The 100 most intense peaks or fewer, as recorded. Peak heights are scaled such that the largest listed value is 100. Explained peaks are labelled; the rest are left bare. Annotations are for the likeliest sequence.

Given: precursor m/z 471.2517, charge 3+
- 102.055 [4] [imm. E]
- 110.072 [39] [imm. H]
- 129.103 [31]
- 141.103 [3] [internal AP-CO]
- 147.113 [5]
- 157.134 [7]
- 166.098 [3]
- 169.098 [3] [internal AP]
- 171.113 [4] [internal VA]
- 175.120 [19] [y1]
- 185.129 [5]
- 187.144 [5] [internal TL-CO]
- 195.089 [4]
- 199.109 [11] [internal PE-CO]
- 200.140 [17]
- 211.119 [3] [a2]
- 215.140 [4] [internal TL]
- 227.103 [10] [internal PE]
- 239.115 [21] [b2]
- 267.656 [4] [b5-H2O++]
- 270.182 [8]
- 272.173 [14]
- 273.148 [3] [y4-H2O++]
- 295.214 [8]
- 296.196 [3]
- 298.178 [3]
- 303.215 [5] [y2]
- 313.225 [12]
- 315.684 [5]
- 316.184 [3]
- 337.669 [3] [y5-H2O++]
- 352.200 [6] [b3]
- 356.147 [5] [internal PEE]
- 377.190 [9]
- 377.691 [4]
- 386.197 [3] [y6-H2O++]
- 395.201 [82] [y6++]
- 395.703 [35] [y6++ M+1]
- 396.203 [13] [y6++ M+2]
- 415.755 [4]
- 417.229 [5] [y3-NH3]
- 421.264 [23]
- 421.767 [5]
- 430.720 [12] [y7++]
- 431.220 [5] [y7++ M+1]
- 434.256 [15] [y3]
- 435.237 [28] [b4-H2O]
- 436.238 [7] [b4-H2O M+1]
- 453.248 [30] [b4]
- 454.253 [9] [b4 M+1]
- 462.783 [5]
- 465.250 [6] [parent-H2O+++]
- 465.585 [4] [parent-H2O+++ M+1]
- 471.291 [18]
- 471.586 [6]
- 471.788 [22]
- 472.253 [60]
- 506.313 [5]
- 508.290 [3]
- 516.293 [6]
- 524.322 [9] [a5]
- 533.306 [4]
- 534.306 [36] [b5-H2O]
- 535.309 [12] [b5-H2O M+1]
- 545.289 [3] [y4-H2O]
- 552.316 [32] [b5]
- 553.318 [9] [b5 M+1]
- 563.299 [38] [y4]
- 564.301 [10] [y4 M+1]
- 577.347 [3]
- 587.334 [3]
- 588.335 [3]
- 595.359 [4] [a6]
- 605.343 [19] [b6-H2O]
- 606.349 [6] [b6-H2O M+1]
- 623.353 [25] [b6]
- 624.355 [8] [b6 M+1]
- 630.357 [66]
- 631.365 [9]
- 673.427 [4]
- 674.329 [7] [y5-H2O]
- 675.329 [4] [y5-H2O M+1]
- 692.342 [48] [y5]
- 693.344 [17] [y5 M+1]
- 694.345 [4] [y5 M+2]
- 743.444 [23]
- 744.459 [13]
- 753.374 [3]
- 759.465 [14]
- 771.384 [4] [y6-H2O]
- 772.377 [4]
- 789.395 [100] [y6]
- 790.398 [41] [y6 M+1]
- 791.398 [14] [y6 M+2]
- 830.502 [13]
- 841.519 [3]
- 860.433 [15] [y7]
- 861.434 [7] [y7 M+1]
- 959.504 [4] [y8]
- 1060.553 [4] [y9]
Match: HTLTVAPEEMKR [confident, 99%]
Modifications: none; Formula: C60H102N18O19S; Theoretical neutral mass: 1410.7289 Da; Share of listed intensity explained: 66%; Bonds covered: 10 of 11; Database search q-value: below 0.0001; Neutral mass: 1410.733 Da

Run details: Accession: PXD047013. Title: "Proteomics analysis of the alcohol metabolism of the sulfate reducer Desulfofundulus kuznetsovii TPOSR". Species of origin: Desulfofundulus sp. TPOSR. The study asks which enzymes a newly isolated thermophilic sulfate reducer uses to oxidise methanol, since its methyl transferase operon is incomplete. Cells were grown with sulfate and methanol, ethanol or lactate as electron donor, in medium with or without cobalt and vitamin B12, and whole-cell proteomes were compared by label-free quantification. Conditions of this sample: strain: TPOSR (DSM 110707); genome: GCF_011393055.1; material: cells; treatment: lactate (20 mM) as electron donor; time: mid-exponential phase. Digestion of the proteins employed trypsin. Acquired on Orbitrap Exploris 480 with HCD.